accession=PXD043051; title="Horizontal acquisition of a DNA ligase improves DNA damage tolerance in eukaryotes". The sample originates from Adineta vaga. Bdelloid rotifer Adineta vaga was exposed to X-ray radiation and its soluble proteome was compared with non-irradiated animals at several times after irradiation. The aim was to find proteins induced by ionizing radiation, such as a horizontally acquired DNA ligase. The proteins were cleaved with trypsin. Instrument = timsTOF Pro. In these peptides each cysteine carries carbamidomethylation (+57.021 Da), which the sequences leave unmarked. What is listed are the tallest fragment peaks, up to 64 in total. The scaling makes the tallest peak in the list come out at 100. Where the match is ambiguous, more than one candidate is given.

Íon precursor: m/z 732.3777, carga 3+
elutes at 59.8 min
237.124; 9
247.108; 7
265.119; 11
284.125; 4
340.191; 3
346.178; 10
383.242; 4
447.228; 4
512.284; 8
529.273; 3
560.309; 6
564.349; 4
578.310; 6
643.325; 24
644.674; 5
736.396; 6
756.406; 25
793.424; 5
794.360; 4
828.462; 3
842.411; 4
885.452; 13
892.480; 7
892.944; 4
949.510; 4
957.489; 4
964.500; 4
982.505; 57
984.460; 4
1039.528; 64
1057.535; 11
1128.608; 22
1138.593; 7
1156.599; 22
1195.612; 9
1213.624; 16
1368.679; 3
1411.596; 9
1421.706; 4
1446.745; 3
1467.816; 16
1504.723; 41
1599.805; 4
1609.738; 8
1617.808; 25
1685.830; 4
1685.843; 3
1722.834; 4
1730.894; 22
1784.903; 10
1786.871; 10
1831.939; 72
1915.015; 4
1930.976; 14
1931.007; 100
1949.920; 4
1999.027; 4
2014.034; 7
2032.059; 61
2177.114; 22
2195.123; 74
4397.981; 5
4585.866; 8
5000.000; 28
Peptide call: YTVTLIHGDGVGPELMEHVK (0.99)
Monoisotopic mass: 2194.1092 Da
Matched intensity: 78%
Cleavages seen: 16 of 19
Fragment assignments: 237.124 -> a2, 247.108 -> b2-H2O, 265.119 -> b2, 284.125 -> internal-GPE, 346.178 -> b3-H2O, 383.242 -> y3, 447.228 -> b4-H2O, 512.284 -> y4, 529.273 -> b10(2+), 560.309 -> b5-H2O, 643.325 -> y5, 756.406 -> y6, 828.462 -> b7, 885.452 -> y7, 957.489 -> y18-NH3(2+), 964.500 -> y8-H2O, 982.505 -> y8, 1039.528 -> y9, 1057.535 -> b10, 1128.608 -> a11, 1138.593 -> y10, 1156.599 -> b11, 1195.612 -> y11, 1213.624 -> b12, 1421.706 -> b14-H2O, 1504.723 -> y14, 1599.805 -> y15-H2O, 1617.808 -> y15, 1730.894 -> y16, 1831.939 -> y17, 1931.007 -> y18, 2014.034 -> y19-H2O, 2032.059 -> y19, 2195.123 -> p